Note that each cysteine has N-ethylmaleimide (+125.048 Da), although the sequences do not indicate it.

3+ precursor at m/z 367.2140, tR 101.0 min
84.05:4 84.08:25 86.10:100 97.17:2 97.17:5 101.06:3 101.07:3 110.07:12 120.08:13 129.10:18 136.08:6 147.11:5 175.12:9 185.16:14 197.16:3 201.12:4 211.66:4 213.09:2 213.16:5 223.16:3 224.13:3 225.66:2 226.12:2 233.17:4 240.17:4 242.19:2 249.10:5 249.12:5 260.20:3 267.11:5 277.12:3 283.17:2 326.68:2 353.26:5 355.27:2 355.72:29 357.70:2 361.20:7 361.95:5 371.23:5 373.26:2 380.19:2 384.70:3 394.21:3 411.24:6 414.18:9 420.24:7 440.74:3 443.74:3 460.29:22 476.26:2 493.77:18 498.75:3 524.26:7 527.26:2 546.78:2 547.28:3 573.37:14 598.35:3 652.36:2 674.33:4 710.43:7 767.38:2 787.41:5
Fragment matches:
- y1, 175.12
- y3, 373.26
- y4, 460.29
- y5, 573.37
- y6, 710.43
- y6^2, 355.72
- y7^2, 420.24
- y8^2, 493.77
- b4, 527.26
- y7-H2O^2, 411.24
- a2, 233.17
- internal IS, 201.12
- internal EH-H2O, 249.10
- internal FE-CO, 249.12
- internal EH, 267.11
- internal FE, 277.12
- internal EHI, 380.19
- internal FEH, 414.18
- imm. E-H2O, 84.05
- imm. L/I, 86.10
- imm. H, 110.07
- imm. F, 120.08
ID: IFEHISVVR
Certainty: 0.99
Molecular formula: C51H82N14O13; Calculated mass: 1098.6186 Da; Share of listed intensity explained: 60%; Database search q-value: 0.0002; Taxon: Drosophila melanogaster; Neutral mass: 1098.620 Da; Residues whose order the peaks leave open: none

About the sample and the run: Sampled organism(s): Drosophila melanogaster. Sample conditions: strain: S2R+; material: cells; genotype: control knockdown (lacZ dsRNA). The digestion used trypsin. Instrument and fragmentation method: Q Exactive Plus, HCD.